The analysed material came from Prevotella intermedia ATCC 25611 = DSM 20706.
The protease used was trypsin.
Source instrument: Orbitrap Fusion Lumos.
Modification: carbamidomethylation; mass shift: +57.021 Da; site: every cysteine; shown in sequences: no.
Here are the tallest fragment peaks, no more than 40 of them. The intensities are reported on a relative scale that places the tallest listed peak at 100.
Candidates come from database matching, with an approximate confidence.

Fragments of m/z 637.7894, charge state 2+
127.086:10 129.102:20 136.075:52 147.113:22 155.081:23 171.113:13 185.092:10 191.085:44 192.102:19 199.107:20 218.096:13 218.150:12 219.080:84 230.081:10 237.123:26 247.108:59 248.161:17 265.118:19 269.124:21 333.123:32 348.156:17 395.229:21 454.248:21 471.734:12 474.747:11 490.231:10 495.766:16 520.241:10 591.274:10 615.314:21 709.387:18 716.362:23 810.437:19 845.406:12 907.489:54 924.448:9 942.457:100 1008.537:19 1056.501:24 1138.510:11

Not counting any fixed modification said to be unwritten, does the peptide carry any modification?
Yes (oxidation on M1).

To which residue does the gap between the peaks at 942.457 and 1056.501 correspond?
A gap of 114.044 fits asparagine (N), residue mass 114.043.

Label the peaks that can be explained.
y8 at 942.46, b2 at 219.08, imm. Y at 136.08, a2 at 191.09, b3 at 333.12, y9 at 1056.50, y6 at 716.36, b2-CH4SO at 155.08, y1 at 147.11, y5 at 615.31, b3-CH4SO at 269.12, y3 at 395.23, y1-H2O at 129.10, y2 at 248.16, y8++ at 471.73, y7 at 845.41, y9-NH3++ at 520.24, y8-H2O at 924.45

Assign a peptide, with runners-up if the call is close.
M[Oxidation]ANPETGYFTK
Confidence: secure, 99%
Looks chimeric with: YTTPTYQTVAK/2 at m/z 636.83, with y2 at 218.15, b2 at 265.12, y6 at 709.39, y7 at 810.44, y8 at 907.49, y9 at 1008.54